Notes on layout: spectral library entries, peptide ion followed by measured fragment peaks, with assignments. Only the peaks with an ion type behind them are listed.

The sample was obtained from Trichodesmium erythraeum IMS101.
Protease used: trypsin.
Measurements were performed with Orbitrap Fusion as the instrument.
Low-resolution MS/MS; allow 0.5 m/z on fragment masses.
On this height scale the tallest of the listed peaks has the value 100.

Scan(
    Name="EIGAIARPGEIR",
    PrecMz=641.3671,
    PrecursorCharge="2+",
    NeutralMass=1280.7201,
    moz=[175.1, 215.2, 243.1, 288.2, 300.2, 353.2, 371.2, 554.2, 571.3, 572.2, 576.8, 632.3, 710.4, 711.4, 712.3, 781.4, 782.4, 865.3, 976.4, 977.3, 994.5, 995.4, 1022.5, 1023.5, 1107.6, 1108.5],
    int=[41, 47, 15, 95, 10, 13, 16, 18, 47, 21, 70, 48, 14, 29, 14, 62, 21, 18, 15, 10, 100, 45, 46, 16, 16, 11],
    label=["y1", "a2", "b2", "y2", "b3", "b4-H2O", "b4", "y5-NH3 or b11^2", "y5", "y5 13C", "y11^2", "precursor-H2O^2", "y6-NH3", "b7", "b7 13C", "y7-NH3", "y7-NH3 13C", "b9", "b10-H2O", "b10-H2O 13C", "b10", "b10 13C", "y10-NH3", "y10-NH3 13C", "b11", "b11 13C"]
)
Confidence in the match: confident, 99%

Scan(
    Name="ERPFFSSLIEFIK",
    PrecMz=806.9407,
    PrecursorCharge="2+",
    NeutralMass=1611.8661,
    moz=[129.1, 147.1, 243.1, 260.2, 269.1, 286.2, 407.2, 482.7, 536.3, 539.3, 659.3, 677.3, 797.9, 833.3, 851.4, 852.4, 936.5, 937.5, 964.5, 965.5, 1049.5, 1077.5, 1078.6, 1178.6, 1206.6, 1325.6, 1327.7, 1353.6, 1354.6, 1438.7, 1466.7],
    int=[17, 31, 8, 22, 24, 18, 23, 9, 13, 13, 9, 10, 9, 16, 25, 10, 15, 8, 61, 31, 22, 36, 15, 23, 100, 23, 10, 35, 24, 20, 9],
    label=["y1-H2O", "y1", "y2-NH3", "y2", "b2-NH3", "b2", "y3", "b8^2", "y4", "b9^2", "b5-H2O", "b5", "precursor-H2O^2", "b7-H2O", "b7", "b7 13C", "y8", "y8 13C", "b8", "b8 13C", "a9", "b9", "b9 13C", "a10", "b10", "a11", "y11", "b11", "b11 13C", "a12", "b12"]
)
Confidence in the match: confident, 99%

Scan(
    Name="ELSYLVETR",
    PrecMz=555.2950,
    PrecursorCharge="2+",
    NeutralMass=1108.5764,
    moz=[136.1, 175.1, 215.1, 225.1, 243.1, 259.1, 276.1, 312.1, 330.1, 388.2, 405.2, 406.2, 504.2, 505.2, 617.3, 618.3, 780.4, 781.4, 816.4, 867.4, 868.4],
    int=[49, 22, 56, 11, 11, 14, 41, 16, 8, 8, 49, 10, 76, 20, 97, 21, 30, 18, 9, 100, 47],
    label=["immonium Y", "y1", "a2", "b2-H2O", "b2", "y2-NH3", "y2", "b3-H2O", "b3", "y3-NH3", "y3", "y3 13C", "y4", "y4 13C", "y5", "y5 13C", "y6", "y6 13C", "b7-H2O", "y7", "y7 13C"]
)
Confidence in the match: confident, 99%

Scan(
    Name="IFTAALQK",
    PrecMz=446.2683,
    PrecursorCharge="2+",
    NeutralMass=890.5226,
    moz=[147.1, 233.2, 257.1, 258.1, 261.1, 275.1, 388.2, 459.2, 486.3, 530.3, 631.3, 632.3, 778.4, 779.4],
    int=[46, 82, 36, 68, 24, 32, 43, 46, 31, 31, 100, 47, 43, 25],
    label=["y1", "a2", "y2-H2O", "y2-NH3", "b2", "y2", "y3", "y4", "b5-H2O", "y5", "y6", "y6 13C", "y7", "y7 13C"]
)
Confidence in the match: confident, 99%